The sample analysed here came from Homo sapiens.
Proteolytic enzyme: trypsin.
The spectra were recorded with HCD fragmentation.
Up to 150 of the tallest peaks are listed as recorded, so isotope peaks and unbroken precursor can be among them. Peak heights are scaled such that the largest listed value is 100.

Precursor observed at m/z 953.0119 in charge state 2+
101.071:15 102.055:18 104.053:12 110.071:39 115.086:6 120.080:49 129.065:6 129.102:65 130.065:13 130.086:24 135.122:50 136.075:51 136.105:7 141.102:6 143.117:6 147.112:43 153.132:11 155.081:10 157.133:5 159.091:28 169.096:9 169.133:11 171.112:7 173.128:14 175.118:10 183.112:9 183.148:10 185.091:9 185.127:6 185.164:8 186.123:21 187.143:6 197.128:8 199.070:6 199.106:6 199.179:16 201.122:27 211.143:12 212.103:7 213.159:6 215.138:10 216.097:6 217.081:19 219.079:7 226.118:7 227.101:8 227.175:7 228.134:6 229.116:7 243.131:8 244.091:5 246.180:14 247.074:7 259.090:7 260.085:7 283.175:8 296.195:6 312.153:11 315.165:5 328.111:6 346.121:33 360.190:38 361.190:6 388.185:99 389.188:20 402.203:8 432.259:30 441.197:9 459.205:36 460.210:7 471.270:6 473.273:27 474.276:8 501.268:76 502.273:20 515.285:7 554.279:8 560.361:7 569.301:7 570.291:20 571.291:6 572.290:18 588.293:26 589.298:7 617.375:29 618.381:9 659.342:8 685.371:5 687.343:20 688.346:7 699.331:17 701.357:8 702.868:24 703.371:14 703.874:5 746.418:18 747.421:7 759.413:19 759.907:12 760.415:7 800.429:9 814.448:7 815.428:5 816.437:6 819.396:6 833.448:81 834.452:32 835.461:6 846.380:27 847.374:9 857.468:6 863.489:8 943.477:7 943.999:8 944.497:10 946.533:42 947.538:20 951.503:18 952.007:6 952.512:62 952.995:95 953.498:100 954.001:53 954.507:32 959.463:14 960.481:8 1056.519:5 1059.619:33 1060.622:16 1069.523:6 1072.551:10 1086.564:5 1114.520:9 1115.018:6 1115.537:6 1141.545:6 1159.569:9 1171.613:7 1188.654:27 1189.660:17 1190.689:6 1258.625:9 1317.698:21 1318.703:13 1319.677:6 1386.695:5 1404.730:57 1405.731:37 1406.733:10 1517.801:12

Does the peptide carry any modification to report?
Yes, this peptide has cyclisation to pyroglutamate on the N-terminus.

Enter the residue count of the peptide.
Peptide length = 16 residues.

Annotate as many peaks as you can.
147.112 (y(1)), 246.180 (y(2)), 432.259 (y(3)), 617.375 (y(5)), 746.418 (y(6)), 833.448 (y(7)), 946.533 (y(8)), 1059.619 (y(9)), 1188.654 (y(10)), 1317.698 (y(11)), 1404.730 (y(12)), 702.868 (y(12)(2+)), 1517.801 (y(13)), 759.413 (y(13)(2+)), 388.185 (b(3)), 501.268 (b(4)), 846.380 (b(7)), 959.463 (b(8)), 1072.551 (b(9)), 129.102 (y(1)-H2O), 130.086 (y(1)-NH3), 815.428 (y(7)-H2O), 570.291 (b(5)-H2O), 699.331 (b(6)-H2O), 360.190 (a(3)), 473.273 (a(4)), 943.999 (p-H2O(2+)), 952.995 (p(2+)), 173.128 (internal IS-CO), 183.112 (internal IS-H2O), 186.123 (internal GK), 199.070 (internal SE-H2O), 199.179 (internal II-CO), 201.122 (internal IS), 215.138 (internal EL-CO), 217.081 (internal SE), 227.175 (internal II), 243.131 (internal EL), 259.090 (internal EE), 315.165 (internal EGK), 328.111 (internal SEE-H2O), 346.121 (internal SEE), 459.205 (internal ISEE), 471.270 (internal GKWV), 101.071 (immonium Q), 102.055 (immonium E), 136.075 (immonium Y), 159.091 (immonium W), 361.190 (a(3) 13C), 389.188 (b(3) 13C), 460.210 (internal ISEE 13C), 474.276 (a(4) 13C), 502.273 (b(4) 13C), 571.291 (b(5)-H2O 13C), 618.381 (y(5) 13C), 703.371 (y(12)(2+) 13C), 703.874 (y(12)(2+) 13C2), 747.421 (y(6) 13C), 816.437 (y(7)-H2O 13C), 834.452 (y(7) 13C), 835.461 (y(7) 13C2), 944.497 (p-H2O(2+) 13C), 947.538 (y(8) 13C), 953.498 (p(2+) 13C), 954.001 (p(2+) 13C2), 954.507 (p(2+) 13C3), 1060.622 (y(9) 13C), 1189.660 (y(10) 13C), 1318.703 (y(11) 13C), 1405.731 (y(12) 13C), 1406.733 (y(12) 13C2)

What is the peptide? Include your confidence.
(-17.03)-QYIISEELISEGKWVK [very likely, 90%]

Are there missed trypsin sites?
After K13; 1 in total.

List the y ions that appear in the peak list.
y1, y2, y3, y5, y6, y7, y8, y9, y10, y11, y12 and y13.

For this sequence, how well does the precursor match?
Taking 953.0038 as the calculated m/z, the error equals +8.5 ppm.